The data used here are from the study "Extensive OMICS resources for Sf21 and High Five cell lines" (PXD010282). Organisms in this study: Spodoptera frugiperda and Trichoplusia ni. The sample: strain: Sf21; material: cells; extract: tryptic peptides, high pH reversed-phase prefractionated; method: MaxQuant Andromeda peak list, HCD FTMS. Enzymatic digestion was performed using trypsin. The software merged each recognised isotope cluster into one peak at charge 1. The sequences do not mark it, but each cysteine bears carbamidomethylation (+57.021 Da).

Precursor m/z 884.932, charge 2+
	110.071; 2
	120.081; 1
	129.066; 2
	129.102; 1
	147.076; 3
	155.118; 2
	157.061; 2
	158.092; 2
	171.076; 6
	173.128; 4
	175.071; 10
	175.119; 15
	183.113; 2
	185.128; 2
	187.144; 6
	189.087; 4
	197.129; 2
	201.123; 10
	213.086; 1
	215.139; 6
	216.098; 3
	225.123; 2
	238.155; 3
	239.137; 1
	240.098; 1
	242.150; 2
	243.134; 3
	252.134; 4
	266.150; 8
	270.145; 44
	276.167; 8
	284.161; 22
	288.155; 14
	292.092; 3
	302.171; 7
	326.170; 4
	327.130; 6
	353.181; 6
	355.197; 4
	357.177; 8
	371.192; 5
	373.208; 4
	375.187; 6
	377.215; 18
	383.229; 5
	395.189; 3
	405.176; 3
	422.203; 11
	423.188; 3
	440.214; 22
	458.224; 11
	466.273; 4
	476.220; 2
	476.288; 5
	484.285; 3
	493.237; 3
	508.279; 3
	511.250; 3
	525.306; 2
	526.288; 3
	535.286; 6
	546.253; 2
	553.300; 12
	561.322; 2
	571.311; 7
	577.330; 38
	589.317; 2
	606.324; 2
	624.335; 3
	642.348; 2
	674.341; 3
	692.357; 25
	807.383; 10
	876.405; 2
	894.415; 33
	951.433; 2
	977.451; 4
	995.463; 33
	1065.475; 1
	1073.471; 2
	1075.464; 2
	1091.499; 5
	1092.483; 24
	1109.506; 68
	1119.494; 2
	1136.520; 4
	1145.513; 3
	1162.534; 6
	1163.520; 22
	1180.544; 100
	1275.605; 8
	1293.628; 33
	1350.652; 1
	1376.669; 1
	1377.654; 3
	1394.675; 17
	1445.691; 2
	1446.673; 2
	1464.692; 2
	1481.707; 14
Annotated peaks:
175.12 → y1 +R
276.17 → y2 +T
377.22 → y3 +T
476.29 → y4 +V
577.33 → y5 +T
692.36 → y6 +D
807.38 → y7 +D
894.42 → y8 +S
995.46 → y9 +T
1109.51 → y10 +N
1180.54 → y11 +A
1293.63 → y12 +L
1394.68 → y13 +T
1481.71 → y14 +S
175.07 → b2 +SS
288.16 → b3 +L
375.19 → b4 +S
589.32 → b6 +TL
158.09 → y1-NH3
674.34 → y6-H2O
977.45 → y9-H2O
1091.50 → y10-H2O
1092.48 → y10-NH3
546.25 → y10-H2O(2+)
1162.53 → y11-H2O
1163.52 → y11-NH3
1275.61 → y12-H2O
1376.67 → y13-H2O
1377.65 → y13-NH3
1464.69 → y14-NH3
157.06 → b2-H2O
270.15 → b3-H2O
357.18 → b4-H2O
458.22 → b5-H2O
571.31 → b6-H2O
642.35 → b7-H2O
147.08 → a2
561.32 → a6
171.08 → ST-H2O internal
173.13 → SL-CO internal
183.11 → SL-H2O internal
185.13 → LA internal
187.14 → TL-CO internal
189.09 → ST internal
197.13 → TL-H2O internal
201.12 → SL internal
215.14 → TL internal
216.10 → NT internal
284.16 → LST-H2O internal
302.17 → LST internal
373.21 → STLA internal
Assignment: SSLSTLANTSDDTVTTR, secure
PTMs: none
Theoretical neutral mass: 1767.8487 Da
Matched intensity: 79%
Bonds covered: 15 of 16
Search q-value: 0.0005
Measured neutral mass: 1767.849 Da
Residues the ladder does not order: none